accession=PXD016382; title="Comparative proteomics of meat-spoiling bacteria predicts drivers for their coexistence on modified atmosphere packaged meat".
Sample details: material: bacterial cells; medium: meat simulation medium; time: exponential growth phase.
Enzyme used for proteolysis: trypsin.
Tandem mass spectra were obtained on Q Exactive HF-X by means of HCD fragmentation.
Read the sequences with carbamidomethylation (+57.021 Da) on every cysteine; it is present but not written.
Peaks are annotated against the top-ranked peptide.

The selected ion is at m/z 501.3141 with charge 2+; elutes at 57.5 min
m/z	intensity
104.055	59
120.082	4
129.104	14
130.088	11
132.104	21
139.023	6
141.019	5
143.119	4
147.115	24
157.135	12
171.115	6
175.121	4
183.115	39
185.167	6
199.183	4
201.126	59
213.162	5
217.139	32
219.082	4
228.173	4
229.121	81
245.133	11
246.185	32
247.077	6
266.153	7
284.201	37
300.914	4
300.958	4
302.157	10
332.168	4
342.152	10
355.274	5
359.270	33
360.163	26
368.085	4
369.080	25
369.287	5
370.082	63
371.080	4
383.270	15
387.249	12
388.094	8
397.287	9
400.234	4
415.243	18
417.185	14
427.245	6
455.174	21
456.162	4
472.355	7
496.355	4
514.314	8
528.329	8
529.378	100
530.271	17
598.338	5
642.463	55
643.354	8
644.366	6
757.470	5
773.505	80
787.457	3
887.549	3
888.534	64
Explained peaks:
* 104.055 = M immonium
* 129.104 = y1-H2O
* 130.088 = y1-NH3
* 143.119 = internal IG-CO
* 147.115 = y1
* 171.115 = internal IG
* 185.167 = internal IV-CO
* 201.126 = a2
* 213.162 = internal IV
* 217.139 = internal MI-CO
* 219.082 = internal DM-CO
* 228.173 = y2-H2O
* 229.121 = b2
* 245.133 = internal MI
* 246.185 = y2
* 247.077 = internal DM
* 284.201 = internal IGI
* 302.157 = internal MIG
* 332.168 = a3
* 342.152 = b3-H2O
* 359.270 = y3
* 360.163 = b3
* 383.270 = internal GIIV
* 397.287 = internal IGII
* 415.243 = internal MIGI
* 417.185 = internal DMIG
* 472.355 = y4
* 529.378 = y5
* 530.271 = b5
* 642.463 = y6
* 643.354 = b6
* 773.505 = y7
* 888.534 = y8
Leading candidate: LDMIGIIVK
Chance of being right: 0.99
Modifications: none
Formula: C46H84N10O12S
Precursor error: +14.5 ppm
Share of listed intensity explained: 73%
Bonds covered: 8 of 8
Source protein: VOC family protein (RAK27_09415, A0AAW9K6J8)
Position in protein: 3-11
Taxon: Carnobacterium maltaromaticum